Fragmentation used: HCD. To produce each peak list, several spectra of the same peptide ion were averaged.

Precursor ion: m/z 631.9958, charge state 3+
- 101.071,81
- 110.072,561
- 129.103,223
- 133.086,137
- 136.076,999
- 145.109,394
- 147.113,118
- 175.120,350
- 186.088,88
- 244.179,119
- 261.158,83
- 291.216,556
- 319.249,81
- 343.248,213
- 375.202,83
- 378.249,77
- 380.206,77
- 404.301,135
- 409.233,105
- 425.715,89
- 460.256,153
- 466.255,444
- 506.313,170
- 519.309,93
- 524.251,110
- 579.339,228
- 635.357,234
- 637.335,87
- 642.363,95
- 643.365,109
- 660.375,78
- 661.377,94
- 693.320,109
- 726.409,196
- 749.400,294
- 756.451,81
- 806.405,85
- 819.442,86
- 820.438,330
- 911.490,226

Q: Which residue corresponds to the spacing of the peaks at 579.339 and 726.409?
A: The step is 147.070; phenylalanine (F) has residue mass 147.068 and matches it.

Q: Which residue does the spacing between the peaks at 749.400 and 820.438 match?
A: It works out to 71.038, which fits alanine (A) (residue mass 71.037).

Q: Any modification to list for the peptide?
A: Yes, the peptide bears an iTRAQ 4-plex tag on the N-terminus.

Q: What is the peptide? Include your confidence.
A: (itraq4)-VVYENAYGQFIGPHR (prob. 99%)

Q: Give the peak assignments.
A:
101.071	imm(Q)
110.072	imm(H)
136.076	imm(Y)
145.109	tag ion
175.120	y1
186.088	internal NA
244.179	b1
261.158	internal FI
343.248	b2
409.233	y3
466.255	y4
506.313	b3
579.339	y5
635.357	b4
726.409	y6
749.400	b5
820.438	b6
911.490	y8

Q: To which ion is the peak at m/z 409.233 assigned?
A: It is y3 at m/z 409.233: the last 3 residues (PHR), charge 1+.

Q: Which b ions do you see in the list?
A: b1, b2, b3, b4, b5 and b6.

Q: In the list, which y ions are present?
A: y1, y3, y4, y5, y6 and y8.